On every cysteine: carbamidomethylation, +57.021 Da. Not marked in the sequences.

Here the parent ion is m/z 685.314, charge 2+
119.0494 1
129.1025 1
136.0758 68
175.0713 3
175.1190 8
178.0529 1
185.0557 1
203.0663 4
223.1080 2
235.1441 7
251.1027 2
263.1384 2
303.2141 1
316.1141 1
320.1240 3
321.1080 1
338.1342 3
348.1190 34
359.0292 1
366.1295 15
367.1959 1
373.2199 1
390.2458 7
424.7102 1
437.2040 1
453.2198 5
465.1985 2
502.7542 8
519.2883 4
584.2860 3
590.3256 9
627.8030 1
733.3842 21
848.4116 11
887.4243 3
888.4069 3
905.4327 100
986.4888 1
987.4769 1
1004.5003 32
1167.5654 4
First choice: DSYVGEEAQ[Deamidated]SKR
Probability correct: 0.99
Competing matches: none
Elemental formula: C56H88N16O24 | Calculated mass: 1368.6157 Da | Share of listed intensity explained: 92% | Neutral mass: 1368.613 Da | Residues the ladder does not order: none
Assigned peaks:
m/z 905.4327: y8
m/z 136.0758: imm(Y)
m/z 348.1190: b3-H2O
m/z 1004.5003: y9
m/z 366.1295: b3
m/z 848.4116: y7
m/z 590.3256: y5
m/z 502.7542: y9++
m/z 175.1190: y1
m/z 235.1441: internal YV-CO
m/z 390.2458: y3
m/z 453.2198: y8++
m/z 519.2883: y4
m/z 1167.5654: y10
m/z 203.0663: b2
m/z 887.4243: y8-H2O
m/z 584.2860: y10++
m/z 175.0713: a2
m/z 888.4069: y8-NH3
m/z 338.1342: a3
m/z 223.1080: internal SY-CO
m/z 465.1985: b4
m/z 251.1027: internal SY
m/z 263.1384: internal YV
m/z 185.0557: b2-H2O
m/z 627.8030: y11++
m/z 303.2141: y2
m/z 437.2040: a4
m/z 987.4769: y9-NH3
m/z 986.4888: y9-H2O
m/z 316.1141: internal GEE
m/z 424.7102: y7++
m/z 373.2199: y3-NH3

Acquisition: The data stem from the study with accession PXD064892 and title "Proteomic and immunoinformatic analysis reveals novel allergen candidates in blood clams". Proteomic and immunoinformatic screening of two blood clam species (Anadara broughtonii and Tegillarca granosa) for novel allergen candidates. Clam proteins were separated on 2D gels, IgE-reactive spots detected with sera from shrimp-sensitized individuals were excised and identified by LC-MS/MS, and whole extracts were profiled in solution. Digestion protease: trypsin. Spectra from Orbitrap Exploris 240.